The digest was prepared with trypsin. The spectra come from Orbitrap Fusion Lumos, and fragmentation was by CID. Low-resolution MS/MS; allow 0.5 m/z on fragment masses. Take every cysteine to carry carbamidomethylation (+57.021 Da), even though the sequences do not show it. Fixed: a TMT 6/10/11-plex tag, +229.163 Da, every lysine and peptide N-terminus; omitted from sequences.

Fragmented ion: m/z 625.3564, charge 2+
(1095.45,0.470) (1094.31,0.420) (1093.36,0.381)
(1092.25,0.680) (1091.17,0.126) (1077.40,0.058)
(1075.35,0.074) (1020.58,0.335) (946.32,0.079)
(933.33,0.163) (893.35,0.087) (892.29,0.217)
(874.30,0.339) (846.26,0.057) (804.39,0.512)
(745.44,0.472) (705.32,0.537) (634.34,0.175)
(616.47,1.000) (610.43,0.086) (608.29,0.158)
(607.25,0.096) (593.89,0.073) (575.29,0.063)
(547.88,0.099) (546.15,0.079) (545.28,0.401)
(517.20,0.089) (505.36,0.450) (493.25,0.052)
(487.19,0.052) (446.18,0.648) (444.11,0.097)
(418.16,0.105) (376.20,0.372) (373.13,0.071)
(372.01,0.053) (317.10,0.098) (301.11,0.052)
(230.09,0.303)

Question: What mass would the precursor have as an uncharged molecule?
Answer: With 1.00728 as the proton mass, (m/z − 1.00728) × 2 = 1248.698 Da.

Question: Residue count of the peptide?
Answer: It contains 7 residues.

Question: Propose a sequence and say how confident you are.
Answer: SEVAEEK
Probability: 99%
Could also be: none in contention

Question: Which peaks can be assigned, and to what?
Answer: y1 +K 376.20; y2 +E 505.36; y3 +E 634.34; y4 +A 705.32; y5 +V 804.39; y6 +E 933.33; b1 +S 317.10; b2 +E 446.18; b3 +V 545.28; b5 +AE 745.44; b6 +E 874.30; y2-H2O 487.19; a2 418.16; a3 517.20; p-H2O++ 616.47; b3 isotope 546.15

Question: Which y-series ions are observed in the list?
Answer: y1, y2, y3, y4, y5 and y6.

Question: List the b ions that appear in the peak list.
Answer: b1, b2, b3, b5 and b6.